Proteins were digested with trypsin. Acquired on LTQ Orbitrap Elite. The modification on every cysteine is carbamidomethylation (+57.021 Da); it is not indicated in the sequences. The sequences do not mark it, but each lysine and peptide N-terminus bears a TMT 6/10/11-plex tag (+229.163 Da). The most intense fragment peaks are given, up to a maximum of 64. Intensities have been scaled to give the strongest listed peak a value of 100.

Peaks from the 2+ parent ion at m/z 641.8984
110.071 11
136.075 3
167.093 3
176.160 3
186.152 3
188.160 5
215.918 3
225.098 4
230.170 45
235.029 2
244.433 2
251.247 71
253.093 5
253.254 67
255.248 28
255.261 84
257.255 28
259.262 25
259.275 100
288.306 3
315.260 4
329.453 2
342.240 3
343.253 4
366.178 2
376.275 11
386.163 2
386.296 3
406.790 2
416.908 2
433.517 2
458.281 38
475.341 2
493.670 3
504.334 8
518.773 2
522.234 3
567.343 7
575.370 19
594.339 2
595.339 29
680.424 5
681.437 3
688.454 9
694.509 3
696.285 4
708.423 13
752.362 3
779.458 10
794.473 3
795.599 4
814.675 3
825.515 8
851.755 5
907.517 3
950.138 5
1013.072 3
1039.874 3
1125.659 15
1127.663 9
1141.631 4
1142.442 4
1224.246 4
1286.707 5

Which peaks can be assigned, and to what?
110.07 imm. H; 230.17 tag ion; 315.26 a1; 343.25 b1; 366.18 int DHL; 376.28 y1; 458.28 b2; 504.33 y2; 567.34 a3; 575.37 y3; 595.34 b3; 680.42 a4; 688.45 y4; 708.42 b4; 779.46 b5; 825.52 y5; 907.52 b6

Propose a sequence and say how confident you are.
* LDHLAQK, probability 99%

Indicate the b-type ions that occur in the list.
b1, b2, b3, b4, b5 and b6.

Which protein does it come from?
Actinin alpha (MGAL_10B074205, A0A8B6H3U1), residues 202 to 208.

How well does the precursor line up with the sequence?
Theoretical m/z = 641.8978, thus error = +0.9 ppm.

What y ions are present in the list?
y1, y2, y3, y4 and y5.